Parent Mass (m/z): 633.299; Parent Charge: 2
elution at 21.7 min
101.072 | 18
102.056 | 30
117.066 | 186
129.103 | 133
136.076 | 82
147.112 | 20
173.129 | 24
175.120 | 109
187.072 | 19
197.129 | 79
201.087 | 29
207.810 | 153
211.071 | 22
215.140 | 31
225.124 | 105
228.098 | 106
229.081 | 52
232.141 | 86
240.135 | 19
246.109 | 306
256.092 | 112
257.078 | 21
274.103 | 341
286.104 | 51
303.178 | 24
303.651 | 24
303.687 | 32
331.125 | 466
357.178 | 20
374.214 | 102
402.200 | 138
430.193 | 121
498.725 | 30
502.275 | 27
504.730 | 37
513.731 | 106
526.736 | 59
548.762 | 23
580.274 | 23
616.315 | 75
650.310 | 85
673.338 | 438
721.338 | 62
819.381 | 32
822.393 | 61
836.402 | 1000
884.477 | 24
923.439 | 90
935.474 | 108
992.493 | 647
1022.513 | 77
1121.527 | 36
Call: [Carbamidomethyl]-SEGVYGNQAAGR (likely, 75%); else SE[Carbamidomethyl]GVYGNQAAGR (unlikely, 15%)
The peaks do not settle the modification site.
Annotation, taking the likeliest candidate: 101.072 is imm Q | 102.056 is imm E | 117.066 is a1 | 136.076 is imm Y | 175.120 is y1 | 187.072 is internal-EG | 232.141 is y2 | 246.109 is a2 | 256.092 is b2-H2O | 274.103 is b2 | 303.178 is y3 | 331.125 is b3 | 374.214 is y4 | 402.200 is a4 | 430.193 is b4 | 502.275 is y5 | 616.315 is y6 | 673.338 is y7 | 819.381 is y8-NH3 | 836.402 is y8 | 935.474 is y9 | 992.493 is y10 | 1121.527 is y11

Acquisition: The sample was taken from Burkholderia sp. H5.7(2011). Sample details: strain: SRS-46; genome: SAMN08567954; material: cells; treatment: uranyl nitrate; dose: 1000 µM uranium; time: 1 day; medium: 4 M medium with 0.04% yeast extract. Proteins were subjected to digestion with trypsin. Mass spectrometer: Q Exactive.